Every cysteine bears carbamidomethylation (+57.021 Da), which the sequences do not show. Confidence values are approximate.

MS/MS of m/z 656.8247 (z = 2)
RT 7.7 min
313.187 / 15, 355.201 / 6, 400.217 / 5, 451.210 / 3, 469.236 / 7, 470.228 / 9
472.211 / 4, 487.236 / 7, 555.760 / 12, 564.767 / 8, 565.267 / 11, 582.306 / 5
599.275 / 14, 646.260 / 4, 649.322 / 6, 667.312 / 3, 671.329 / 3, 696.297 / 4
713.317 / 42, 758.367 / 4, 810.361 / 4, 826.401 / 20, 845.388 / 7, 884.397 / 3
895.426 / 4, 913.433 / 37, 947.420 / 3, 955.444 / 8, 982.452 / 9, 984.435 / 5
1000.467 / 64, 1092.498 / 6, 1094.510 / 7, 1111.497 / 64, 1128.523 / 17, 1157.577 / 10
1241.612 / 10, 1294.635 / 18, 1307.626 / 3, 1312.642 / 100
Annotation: 470.23: y4 | 599.28: y5 | 713.32: y6 | 826.40: y7 | 913.43: y8 | 1000.47: y9 | 1128.52: y10 | 564.77: y10(2+) | 1241.61: y11 | 313.19: b3 | 400.22: b4 | 1157.58: b11 | 696.30: y6-NH3 | 895.43: y8-H2O | 982.45: y9-H2O | 1111.50: y10-NH3 | 555.76: y10-H2O(2+) | 469.24: b5-H2O | 1312.64: prec | 565.27: y10(2+) 13C
Plausible peptides:
- ALQSSINEDKAH	99%
Theoretical neutral mass: 1311.6419 Da | Intensity explained: 81% | Bond coverage: 9 of 11 | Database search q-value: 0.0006 | Precursor neutral mass: 1311.635 Da | Residues the ladder does not order: D9-A11

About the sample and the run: Proteins were digested with trypsin. MS instrument: timsTOF Pro.